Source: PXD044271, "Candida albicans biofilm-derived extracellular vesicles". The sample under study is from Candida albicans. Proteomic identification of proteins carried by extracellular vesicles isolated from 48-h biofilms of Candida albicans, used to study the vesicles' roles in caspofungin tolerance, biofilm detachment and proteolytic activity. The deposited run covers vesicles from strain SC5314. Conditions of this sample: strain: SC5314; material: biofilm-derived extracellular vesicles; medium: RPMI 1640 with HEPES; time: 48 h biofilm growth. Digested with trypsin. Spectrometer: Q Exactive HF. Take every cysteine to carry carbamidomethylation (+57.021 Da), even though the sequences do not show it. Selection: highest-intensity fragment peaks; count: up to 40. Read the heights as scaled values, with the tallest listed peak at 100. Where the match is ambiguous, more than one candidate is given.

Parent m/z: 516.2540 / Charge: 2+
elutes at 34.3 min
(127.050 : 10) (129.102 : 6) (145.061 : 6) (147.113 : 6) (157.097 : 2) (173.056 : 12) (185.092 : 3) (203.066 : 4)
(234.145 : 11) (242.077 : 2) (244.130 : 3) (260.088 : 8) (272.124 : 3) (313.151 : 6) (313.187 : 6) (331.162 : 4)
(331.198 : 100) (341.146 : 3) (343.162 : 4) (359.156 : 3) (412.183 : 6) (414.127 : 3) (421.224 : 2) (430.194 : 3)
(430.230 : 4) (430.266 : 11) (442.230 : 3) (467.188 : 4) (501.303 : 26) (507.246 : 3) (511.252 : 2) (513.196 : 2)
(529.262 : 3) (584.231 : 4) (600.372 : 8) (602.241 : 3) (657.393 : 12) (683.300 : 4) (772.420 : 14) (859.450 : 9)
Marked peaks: [(129.102, "y1-H2O"), (145.061, "a2"), (147.113, "y1"), (157.097, "int GV"), (173.056, "b2"), (185.092, "int PS"), (203.066, "int DS"), (234.145, "y2"), (242.077, "b3-H2O"), (260.088, "b3"), (272.124, "int N[+0.9840]GV"), (313.187, "y3-H2O"), (331.198, "y3"), (343.162, "int N[+0.9840]GVA"), (359.156, "int SN[+0.9840]GV"), (414.127, "b5-H2O"), (421.224, "y9-H2O(2+)"), (430.230, "y9(2+)"), (430.266, "y4"), (501.303, "y5"), (507.246, "precursor-H2O(2+)"), (513.196, "b6-H2O"), (584.231, "b7-H2O"), (600.372, "y6"), (602.241, "b7"), (657.393, "y7"), (683.300, "b8-H2O"), (772.420, "y8"), (859.450, "y9")]
Proposed peptide: GDSN[+0.9840]GVAVPSK
Confidence in the match: very high
PTMs: deamidation on N4
Molecular formula: C42H70N12O18
Theoretical neutral mass: 1030.4931 Da
Precursor error: +0.3 ppm
Explained intensity: 86%
Bond coverage: 9 of 10
Organism: Candida albicans
Order not shown by the fragments: G1-D2